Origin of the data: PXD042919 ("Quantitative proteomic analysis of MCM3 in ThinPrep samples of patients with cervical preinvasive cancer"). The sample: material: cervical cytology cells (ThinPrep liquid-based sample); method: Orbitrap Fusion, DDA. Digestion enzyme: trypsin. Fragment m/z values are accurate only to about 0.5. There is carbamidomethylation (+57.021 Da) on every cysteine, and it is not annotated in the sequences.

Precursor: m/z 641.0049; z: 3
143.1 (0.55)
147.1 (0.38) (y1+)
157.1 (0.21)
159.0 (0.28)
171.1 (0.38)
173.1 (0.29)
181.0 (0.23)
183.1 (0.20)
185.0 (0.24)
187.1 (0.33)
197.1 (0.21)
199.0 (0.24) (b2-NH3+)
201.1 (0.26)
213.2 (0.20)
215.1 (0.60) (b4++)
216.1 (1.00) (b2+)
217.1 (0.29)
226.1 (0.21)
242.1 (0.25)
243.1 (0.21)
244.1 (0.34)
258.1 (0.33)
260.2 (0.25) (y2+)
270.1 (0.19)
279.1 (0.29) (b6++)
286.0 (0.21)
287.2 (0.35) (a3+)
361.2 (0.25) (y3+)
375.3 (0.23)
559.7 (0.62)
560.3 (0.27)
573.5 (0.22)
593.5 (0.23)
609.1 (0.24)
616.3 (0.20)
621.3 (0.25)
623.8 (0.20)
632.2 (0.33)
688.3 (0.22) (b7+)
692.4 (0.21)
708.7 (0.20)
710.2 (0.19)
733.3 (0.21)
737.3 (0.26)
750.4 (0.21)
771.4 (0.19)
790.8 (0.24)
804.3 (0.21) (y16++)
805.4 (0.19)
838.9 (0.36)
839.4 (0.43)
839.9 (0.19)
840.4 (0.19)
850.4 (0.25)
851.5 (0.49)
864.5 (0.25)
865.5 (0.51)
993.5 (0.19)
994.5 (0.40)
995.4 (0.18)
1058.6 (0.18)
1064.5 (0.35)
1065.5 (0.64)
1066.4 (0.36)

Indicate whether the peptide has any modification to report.
No modification to report.

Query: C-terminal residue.
Residue: lysine (K).

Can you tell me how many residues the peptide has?
Residue count: 19.

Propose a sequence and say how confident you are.
1. SKVNAGMGNSGITTELTLK	99%

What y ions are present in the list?
y1, y2, y3 and y16.

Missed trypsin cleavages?
1, namely after K2.